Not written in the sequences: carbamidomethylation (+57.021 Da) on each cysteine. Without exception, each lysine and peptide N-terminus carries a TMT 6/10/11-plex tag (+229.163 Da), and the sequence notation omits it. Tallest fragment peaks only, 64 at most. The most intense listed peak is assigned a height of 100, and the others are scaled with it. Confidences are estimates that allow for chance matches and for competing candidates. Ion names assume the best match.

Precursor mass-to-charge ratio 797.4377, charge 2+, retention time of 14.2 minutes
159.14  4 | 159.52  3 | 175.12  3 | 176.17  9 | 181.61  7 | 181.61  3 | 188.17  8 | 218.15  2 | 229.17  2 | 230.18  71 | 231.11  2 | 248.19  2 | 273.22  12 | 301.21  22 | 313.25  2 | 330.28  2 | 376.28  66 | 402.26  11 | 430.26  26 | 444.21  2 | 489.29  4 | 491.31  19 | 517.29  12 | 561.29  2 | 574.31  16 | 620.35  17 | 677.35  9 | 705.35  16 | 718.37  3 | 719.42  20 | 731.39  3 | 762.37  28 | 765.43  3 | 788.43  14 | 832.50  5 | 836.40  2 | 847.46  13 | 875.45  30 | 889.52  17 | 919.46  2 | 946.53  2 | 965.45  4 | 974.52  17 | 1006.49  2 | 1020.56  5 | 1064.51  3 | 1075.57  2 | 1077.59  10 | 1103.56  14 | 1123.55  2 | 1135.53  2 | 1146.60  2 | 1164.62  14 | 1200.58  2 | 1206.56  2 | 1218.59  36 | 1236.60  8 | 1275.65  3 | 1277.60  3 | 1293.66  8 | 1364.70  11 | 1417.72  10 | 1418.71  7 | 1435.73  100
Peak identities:
y1 376.28
y2 491.31
y3 620.35
y4 719.42
y5 832.50
y6 889.52
y7 1020.56
y8 1077.59
y9 1164.62
y10 1293.66
b1 301.21
b2 430.26
b3 517.29
b4 574.31
b5 705.35
b6 762.37
b7 875.45
b8 974.52
b9 1103.56
b10 1218.59
y9-H2O 1146.60
y10-H2O 1275.65
b10-H2O 1200.58
a1 273.22
a2 402.26
a3 489.29
a5 677.35
a7 847.46
a8 946.53
a9 1075.57
precursor-H2O(2+) 788.43
Peptide candidates:
  AESGMGIVEDK [confident, 99%]
Monoisotopic mass: 1592.8486 Da; Mass error: +7.7 ppm; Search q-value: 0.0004; Protein: Bifunctional aldehyde-alcohol dehydrogenase AdhE (adhE, P0A9Q8); Location: 55-65; Observed mass: 1592.861 Da; Residues the ladder does not order: none

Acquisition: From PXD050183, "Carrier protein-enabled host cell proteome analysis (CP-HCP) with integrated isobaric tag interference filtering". Sample: Escherichia coli. The study tests how a high-abundance recombinant protein (BSA) interferes with quantification of E. coli host cell proteins in TMT-multiplexed carrier-proteome experiments. It compares MS2 and MS3 (SPS with real-time search) acquisition methods and introduces an interference detection channel to flag co-isolation and co-fragmentation. Conditions of this sample: strain: DH5-alpha; material: cell lysate digest; medium: LB broth. Enzymatic digestion was performed using trypsin. Measured on Orbitrap Fusion (HCD).